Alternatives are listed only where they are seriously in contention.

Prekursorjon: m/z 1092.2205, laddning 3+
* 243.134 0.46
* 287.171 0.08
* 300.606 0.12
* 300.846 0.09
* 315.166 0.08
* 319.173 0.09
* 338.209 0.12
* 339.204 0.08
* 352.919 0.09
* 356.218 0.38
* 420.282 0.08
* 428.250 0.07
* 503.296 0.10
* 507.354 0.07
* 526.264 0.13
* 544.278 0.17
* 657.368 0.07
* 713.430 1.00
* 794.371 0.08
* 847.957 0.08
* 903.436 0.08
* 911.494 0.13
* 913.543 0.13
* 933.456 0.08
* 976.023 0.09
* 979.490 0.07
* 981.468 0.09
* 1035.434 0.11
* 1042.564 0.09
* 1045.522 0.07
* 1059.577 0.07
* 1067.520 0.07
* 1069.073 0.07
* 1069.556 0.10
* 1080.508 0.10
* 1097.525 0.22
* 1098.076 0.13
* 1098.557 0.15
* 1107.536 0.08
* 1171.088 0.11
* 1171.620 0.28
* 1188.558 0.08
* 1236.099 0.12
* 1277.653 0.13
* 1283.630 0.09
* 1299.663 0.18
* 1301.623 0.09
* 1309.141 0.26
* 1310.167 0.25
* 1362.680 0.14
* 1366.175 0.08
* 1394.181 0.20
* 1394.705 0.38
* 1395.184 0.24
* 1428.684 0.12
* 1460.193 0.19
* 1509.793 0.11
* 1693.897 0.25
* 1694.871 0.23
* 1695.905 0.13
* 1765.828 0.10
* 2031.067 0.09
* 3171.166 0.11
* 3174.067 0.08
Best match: ELLMGIFEM[Oxidation]GWEKPSPIQEESIPIALSGR as its M+1 isotope, probability 60%; alternatively ELLMGIFEM[Oxidation]GWEKPSPIQ[Deamidated]EESIPIALSGR, probability 15%
Fragment assignments for the first candidate:
* 243.134 0.46 <b(2)>
* 287.171 0.08 <?>
* 300.606 0.12 <?>
* 300.846 0.09 <?>
* 315.166 0.08 <?>
* 319.173 0.09 <y(3)>
* 338.209 0.12 <b(3)-H2O>
* 339.204 0.08 <int PIQ>
* 352.919 0.09 <?>
* 356.218 0.38 <b(3)>
* 420.282 0.08 <?>
* 428.250 0.07 <?>
* 503.296 0.10 <y(5)>
* 507.354 0.07 <?>
* 526.264 0.13 <b(5)-H2O>
* 544.278 0.17 <b(5)>
* 657.368 0.07 <b(6)>
* 713.430 1.00 <y(7)>
* 794.371 0.08 <?>
* 847.957 0.08 <?>
* 903.436 0.08 <?>
* 911.494 0.13 <y(17)++>
* 913.543 0.13 <y(9)>
* 933.456 0.08 <b(8)>
* 976.023 0.09 <y(18)++>
* 979.490 0.07 <b(17)-NH3++>
* 981.468 0.09 <?>
* 1035.434 0.11 <?>
* 1042.564 0.09 <?>
* 1045.522 0.07 <?>
* 1059.577 0.07 <?>
* 1067.520 0.07 <?>
* 1069.073 0.07 <y(19)++>
* 1069.556 0.10 <?>
* 1080.508 0.10 <b(9)>
* 1097.525 0.22 <?>
* 1098.076 0.13 <?>
* 1098.557 0.15 <?>
* 1107.536 0.08 <b(19)-H2O++>
* 1171.088 0.11 <y(21)++>
* 1171.620 0.28 <y(11)>
* 1188.558 0.08 <?>
* 1236.099 0.12 <?>
* 1277.653 0.13 <?>
* 1283.630 0.09 <?>
* 1299.663 0.18 <?>
* 1301.623 0.09 <?>
* 1309.141 0.26 <y(23)++>
* 1310.167 0.25 <?>
* 1362.680 0.14 <?>
* 1366.175 0.08 <?>
* 1394.181 0.20 <y(25)++>
* 1394.705 0.38 <?>
* 1395.184 0.24 <?>
* 1428.684 0.12 <?>
* 1460.193 0.19 <?>
* 1509.793 0.11 <?>
* 1693.897 0.25 <y(16)>
* 1694.871 0.23 <?>
* 1695.905 0.13 <?>
* 1765.828 0.10 <?>
* 2031.067 0.09 <?>
* 3171.166 0.11 <?>
* 3174.067 0.08 <?>

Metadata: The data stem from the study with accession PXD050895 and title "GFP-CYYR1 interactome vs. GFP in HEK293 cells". Material from Homo sapiens was analysed. The sample: strain: HEK293; material: cell lysate; extract: GFP-Trap affinity pull-down. The digestion used trypsin. Fragmentation by HCD; spectra measured on Q Exactive HF-X.